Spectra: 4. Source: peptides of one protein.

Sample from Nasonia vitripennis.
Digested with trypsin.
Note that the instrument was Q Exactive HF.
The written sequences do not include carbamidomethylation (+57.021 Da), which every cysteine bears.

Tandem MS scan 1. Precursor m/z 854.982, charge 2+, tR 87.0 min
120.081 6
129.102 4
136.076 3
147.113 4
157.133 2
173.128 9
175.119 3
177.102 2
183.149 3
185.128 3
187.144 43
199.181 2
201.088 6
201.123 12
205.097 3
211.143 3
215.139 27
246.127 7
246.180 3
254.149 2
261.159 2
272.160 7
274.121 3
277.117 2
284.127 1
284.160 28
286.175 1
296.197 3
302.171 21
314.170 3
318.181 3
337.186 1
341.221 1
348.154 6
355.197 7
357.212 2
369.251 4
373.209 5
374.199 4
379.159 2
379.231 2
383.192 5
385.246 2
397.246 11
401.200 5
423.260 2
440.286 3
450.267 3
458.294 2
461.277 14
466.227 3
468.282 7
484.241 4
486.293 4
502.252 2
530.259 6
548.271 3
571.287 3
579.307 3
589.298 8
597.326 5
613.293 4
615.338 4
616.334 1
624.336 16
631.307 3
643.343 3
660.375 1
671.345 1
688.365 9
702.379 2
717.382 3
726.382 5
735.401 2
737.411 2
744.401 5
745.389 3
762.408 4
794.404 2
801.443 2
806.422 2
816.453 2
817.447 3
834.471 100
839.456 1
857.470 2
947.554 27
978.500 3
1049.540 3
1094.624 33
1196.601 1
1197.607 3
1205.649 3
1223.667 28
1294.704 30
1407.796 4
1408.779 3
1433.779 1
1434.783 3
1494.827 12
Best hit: TLSLAEFLPIYSQVK
Confidence: 99%
Next best: -
Identified fragments:
* 834.471 = y7
* 187.144 = a2
* 1094.624 = y9
* 1294.704 = y11
* 284.160 = b3-H2O
* 1223.667 = y10
* 215.139 = b2
* 947.554 = y8
* 302.171 = b3
* 624.336 = y5
* 461.277 = y4
* 201.123 = internal-LS
* 1494.827 = y13
* 397.246 = b4-H2O
* 688.365 = internal-PIYSQV
* 173.128 = internal-LS-CO
* 589.298 = internal-PIYSQ
* 468.282 = b5-H2O
* 272.160 = internal-SLA
* 348.154 = internal-AEF
* 120.081 = imm. F
* 201.088 = internal-AE
* 597.326 = b6-H2O
* 744.401 = b7-H2O
* 401.200 = internal-SLAE
* 129.102 = y1-H2O
* 486.293 = b5
* 1407.796 = y12
* 147.113 = y1
* 615.338 = b6
* 762.408 = b7
* 1205.649 = y10-H2O
* 211.143 = internal-LP
* 185.128 = internal-LA
* 136.076 = imm. Y
* 817.447 = y7-NH3
* 246.180 = y2
* 314.170 = internal-LAE
* 183.149 = internal-LP-CO
* 816.453 = y7-H2O
* 458.294 = a5
* 737.411 = y6
* 857.470 = b8-H2O
* 261.159 = internal-FL
* 254.149 = internal-SLA-H2O
* 157.133 = internal-LA-CO
* 379.159 = internal-YSQ
* 277.117 = internal-EF
* 357.212 = y3-NH3
* 385.246 = internal-LSLA

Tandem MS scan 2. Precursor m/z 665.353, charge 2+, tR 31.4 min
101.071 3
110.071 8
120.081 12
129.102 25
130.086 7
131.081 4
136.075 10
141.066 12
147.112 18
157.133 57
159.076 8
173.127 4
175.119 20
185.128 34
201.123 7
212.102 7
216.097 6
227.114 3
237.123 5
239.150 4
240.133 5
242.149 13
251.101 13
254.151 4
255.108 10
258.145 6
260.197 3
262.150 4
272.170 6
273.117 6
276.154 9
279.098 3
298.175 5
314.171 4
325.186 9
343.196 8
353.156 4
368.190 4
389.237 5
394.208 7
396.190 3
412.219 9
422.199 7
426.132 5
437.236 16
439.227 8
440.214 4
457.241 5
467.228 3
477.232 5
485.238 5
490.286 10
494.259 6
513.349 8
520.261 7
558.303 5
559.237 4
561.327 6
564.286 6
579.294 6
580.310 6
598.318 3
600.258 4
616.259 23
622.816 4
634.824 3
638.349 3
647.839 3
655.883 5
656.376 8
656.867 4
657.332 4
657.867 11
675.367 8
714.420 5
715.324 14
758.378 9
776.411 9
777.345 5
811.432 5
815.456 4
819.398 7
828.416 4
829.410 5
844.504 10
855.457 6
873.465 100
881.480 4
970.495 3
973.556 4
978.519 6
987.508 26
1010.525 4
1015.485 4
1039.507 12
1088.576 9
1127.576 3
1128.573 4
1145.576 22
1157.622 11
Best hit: ALGTNPTNATIEK
Confidence: 99%
Next best: -
Identified fragments:
* 873.465 = y8
* 157.133 = a2
* 185.128 = b2
* 987.508 = y9
* 129.102 = y1-H2O
* 1145.576 = y11
* 147.112 = y1
* 437.236 = y8++
* 242.149 = b3
* 141.066 = internal-GT-H2O
* 490.286 = y4
* 255.108 = internal-GTN-H2O
* 325.186 = b4-H2O
* 776.411 = y7
* 276.154 = y2
* 343.196 = b4
* 675.367 = y6
* 159.076 = internal-GT
* 439.227 = b5-H2O
* 130.086 = y1-NH3
* 212.102 = internal-NP
* 564.286 = y11-H2O++
* 273.117 = internal-GTN
* 216.097 = internal-TN
* 855.457 = y8-H2O
* 258.145 = y2-H2O
* 561.327 = y5
* 494.259 = y9++
* 457.241 = b5
* 389.237 = y3
* 440.214 = b5-NH3
* 1128.573 = y11-H2O iso1
* 131.081 = internal-GT-CO
* 1127.576 = y11-H2O
* 598.318 = internal-PTNATI

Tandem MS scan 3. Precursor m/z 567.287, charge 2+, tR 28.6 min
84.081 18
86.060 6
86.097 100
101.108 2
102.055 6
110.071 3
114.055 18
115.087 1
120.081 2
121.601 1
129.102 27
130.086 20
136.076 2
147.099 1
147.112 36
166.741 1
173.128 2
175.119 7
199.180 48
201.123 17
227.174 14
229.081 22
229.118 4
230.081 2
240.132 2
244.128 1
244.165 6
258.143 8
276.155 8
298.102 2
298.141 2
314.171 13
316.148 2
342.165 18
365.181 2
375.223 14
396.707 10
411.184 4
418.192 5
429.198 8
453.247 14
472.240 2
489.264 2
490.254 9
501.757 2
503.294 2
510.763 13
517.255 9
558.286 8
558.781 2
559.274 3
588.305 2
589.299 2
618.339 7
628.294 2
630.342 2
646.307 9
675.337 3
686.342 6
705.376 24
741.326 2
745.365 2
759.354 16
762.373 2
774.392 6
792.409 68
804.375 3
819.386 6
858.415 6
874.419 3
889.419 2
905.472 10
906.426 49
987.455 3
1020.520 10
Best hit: [+42.0106]-ADLSSKDVEK
Confidence: 99%
Next best: -
Identified fragments:
* 86.097 = imm. L/I
* 792.409 = y7
* 147.112 = y1
* 129.102 = y1-H2O
* 705.376 = y6
* 229.081 = b2
* 130.086 = y1-NH3
* 84.081 = imm. K-NH3
* 342.165 = b3
* 114.055 = b1
* 201.123 = internal-LS
* 759.354 = b7
* 375.223 = y3
* 453.247 = y8++
* 314.171 = a3
* 510.763 = y9++
* 396.707 = y7++
* 1020.520 = y9
* 490.254 = y4
* 258.143 = y2-H2O
* 558.286 = precursor-H2O++
* 276.155 = y2
* 429.198 = b4
* 618.339 = y5
* 774.392 = y7-H2O
* 102.055 = imm. E
* 86.060 = a1
* 858.415 = b8
* 418.192 = internal-SSKD
* 229.118 = internal-DL
* 411.184 = b4-H2O
* 987.455 = b9
* 316.148 = internal-DLS
* 558.781 = precursor-NH3++
* 501.757 = y9-H2O++
* 101.108 = imm. K
* 472.240 = y4-H2O
* 173.128 = internal-LS-CO
* 298.141 = internal-DLS-H2O
* 244.128 = internal-KD
Probably co-isolated: LISGSGDNTLR/2 at m/z 566.80, with y1 175.119, b2 227.174, y4 503.294, y6 675.337, y7 762.373, y9 906.426

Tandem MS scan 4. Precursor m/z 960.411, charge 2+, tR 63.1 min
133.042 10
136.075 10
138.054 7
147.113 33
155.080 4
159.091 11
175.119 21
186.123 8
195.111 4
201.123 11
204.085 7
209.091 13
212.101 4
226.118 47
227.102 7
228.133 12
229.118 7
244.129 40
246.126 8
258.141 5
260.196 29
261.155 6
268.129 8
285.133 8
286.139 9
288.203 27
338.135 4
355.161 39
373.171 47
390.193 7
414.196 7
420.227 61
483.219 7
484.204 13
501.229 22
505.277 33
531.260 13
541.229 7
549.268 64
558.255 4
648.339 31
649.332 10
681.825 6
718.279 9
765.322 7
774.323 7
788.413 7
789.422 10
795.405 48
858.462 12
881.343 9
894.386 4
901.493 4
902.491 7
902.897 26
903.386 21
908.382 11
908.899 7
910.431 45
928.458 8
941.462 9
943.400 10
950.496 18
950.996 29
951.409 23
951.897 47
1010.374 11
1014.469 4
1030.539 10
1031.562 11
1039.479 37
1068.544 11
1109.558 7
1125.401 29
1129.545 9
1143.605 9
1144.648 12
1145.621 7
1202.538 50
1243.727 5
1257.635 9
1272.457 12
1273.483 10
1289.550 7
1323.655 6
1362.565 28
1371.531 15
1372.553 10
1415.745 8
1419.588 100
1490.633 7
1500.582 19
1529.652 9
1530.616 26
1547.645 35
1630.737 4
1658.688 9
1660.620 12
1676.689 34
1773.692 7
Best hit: DKEQGCYEDFVECLK
Confidence: 99%
Next best: -
Identified fragments:
* 1419.588 = y11
* 549.268 = y4
* 420.227 = y3
* 1202.538 = y9
* 795.405 = y6
* 226.118 = b2-H2O
* 373.171 = b3
* 951.897 = precursor-NH3++
* 910.431 = y7
* 244.129 = b2
* 355.161 = b3-H2O
* 1039.479 = y8
* 1547.645 = y12
* 1676.689 = y13
* 147.113 = y1
* 648.339 = y5
* 1125.401 = b9
* 260.196 = y2
* 1362.565 = y10
* 1530.616 = y12-NH3
* 902.897 = y14++
* 951.409 = precursor-H2O++
* 501.229 = b4
* 1500.582 = b12
* 531.260 = y4-H2O
* 484.204 = b4-NH3
* 1660.620 = b13
* 201.123 = internal-VE-CO
* 133.042 = imm. C(cam)
* 136.075 = imm. Y
* 1658.688 = y13-H2O
* 718.279 = b6
* 881.343 = b7
* 774.323 = y12++
* 229.118 = internal-VE
* 541.229 = b5-NH3
* 227.102 = b2-NH3
* 765.322 = y12-H2O++
* 483.219 = b4-H2O
* 1773.692 = b14
* 558.255 = b5
* 894.386 = y14-NH3++

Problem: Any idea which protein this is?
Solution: Myosin light chain alkali (A0A7M7HFB4).

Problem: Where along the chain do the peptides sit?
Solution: ADLSSKDVEK (2-11), ALGTNPTNATIEK (38-50), TLSLAEFLPIYSQVK (61-75), DKEQGCYEDFVECLK (77-91).

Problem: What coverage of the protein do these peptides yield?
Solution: 53 of 150 residues, which is 35%.